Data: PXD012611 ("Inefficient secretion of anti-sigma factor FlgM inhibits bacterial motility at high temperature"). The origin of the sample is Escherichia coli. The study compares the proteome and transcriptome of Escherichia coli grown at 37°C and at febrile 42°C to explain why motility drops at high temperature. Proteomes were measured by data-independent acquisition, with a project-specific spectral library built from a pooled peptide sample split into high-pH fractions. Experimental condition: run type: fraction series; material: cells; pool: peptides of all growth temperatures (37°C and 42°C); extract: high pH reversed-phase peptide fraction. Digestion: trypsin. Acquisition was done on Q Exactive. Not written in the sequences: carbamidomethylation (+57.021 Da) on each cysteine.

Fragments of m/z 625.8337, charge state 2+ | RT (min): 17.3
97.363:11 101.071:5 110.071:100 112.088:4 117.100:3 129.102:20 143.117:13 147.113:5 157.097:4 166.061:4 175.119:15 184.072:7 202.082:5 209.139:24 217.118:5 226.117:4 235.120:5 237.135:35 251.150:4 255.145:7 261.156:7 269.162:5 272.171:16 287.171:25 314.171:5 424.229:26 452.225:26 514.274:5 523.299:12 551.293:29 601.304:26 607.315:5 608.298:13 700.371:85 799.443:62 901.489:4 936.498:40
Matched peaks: immonium Q at 101.07, immonium H at 110.07, immonium R-NH3 at 112.09, y1 at 175.12, b3-H2O at 184.07, b3 at 202.08, internal HV-CO at 209.14, internal QP at 226.12, internal HV at 237.14, internal IH at 251.15, y2-NH3 at 255.15, y2 at 272.17, a5 at 424.23, b5 at 452.23, y4 at 514.27, a6 at 523.30, b6 at 551.29, y5 at 601.30, y6 at 700.37, y7 at 799.44, y8 at 936.50
ID: GSGIHVVSNQPR (0.99)
Chemical formula: C52H87N19O17 | Share of listed intensity explained: 80% | Bonds covered: 8 of 11 | Source protein: Exu regulon transcriptional regulator (exuR, P0ACL3) | Species: Escherichia coli | Observed mass: 1249.653 Da